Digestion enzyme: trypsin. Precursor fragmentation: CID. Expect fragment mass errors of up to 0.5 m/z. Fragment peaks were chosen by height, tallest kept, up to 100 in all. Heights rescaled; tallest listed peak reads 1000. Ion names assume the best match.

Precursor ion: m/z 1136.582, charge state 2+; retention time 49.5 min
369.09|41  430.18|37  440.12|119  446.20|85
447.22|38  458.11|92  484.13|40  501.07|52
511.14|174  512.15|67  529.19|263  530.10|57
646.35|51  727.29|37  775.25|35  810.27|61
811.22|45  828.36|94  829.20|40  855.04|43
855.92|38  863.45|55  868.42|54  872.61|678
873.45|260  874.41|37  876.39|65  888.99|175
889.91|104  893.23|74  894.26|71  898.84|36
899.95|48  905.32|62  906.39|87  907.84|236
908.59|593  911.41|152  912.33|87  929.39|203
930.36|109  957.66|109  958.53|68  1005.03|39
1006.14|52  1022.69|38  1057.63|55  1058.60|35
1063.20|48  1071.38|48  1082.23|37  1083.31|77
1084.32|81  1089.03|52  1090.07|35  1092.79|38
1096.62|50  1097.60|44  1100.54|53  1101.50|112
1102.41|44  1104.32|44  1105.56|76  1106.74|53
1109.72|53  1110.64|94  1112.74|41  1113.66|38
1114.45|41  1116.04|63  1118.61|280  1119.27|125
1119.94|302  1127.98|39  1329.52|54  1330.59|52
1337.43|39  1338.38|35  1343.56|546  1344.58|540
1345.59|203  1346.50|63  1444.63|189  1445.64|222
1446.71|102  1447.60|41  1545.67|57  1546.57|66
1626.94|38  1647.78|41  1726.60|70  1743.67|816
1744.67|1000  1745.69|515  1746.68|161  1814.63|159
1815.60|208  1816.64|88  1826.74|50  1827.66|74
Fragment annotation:
- 446.20: y4
- 646.35: y6
- 775.25: y7
- 876.39: y8
- 1343.56: y12
- 1444.63: y13
- 1545.67: y14
- 1743.67: y16
- 872.61: y16 2+
- 907.84: y17 2+
- 957.66: y18 2+
- 1057.63: y20 2+
- 1101.50: y21 2+
- 458.11: b5
- 529.19: b6
- 727.29: b8
- 828.36: b9
- 929.39: b10
- 1826.74: b18
- 440.12: b5-H2O
- 511.14: b6-H2O
- 810.27: b9-H2O
- 911.41: b10-H2O
- 430.18: a5
- 501.07: a6
- 530.10: b6 iso1
- 829.20: b9 iso1
- 912.33: b10-H2O iso1
- 930.36: b10 iso1
- 1344.58: y12 iso1
- 1546.57: y14 iso1
- 1744.67: y16 iso1
Putative IDs:
* ASAEVAPTTTPLQETETVEVAK (firm)
Modified residues: none | Formula: C97H162N24O38 | Monoisotopic mass: 2271.1482 Da | Matched intensity: 50% | Bond coverage: 12 of 21 | Precursor neutral mass: 2271.149 Da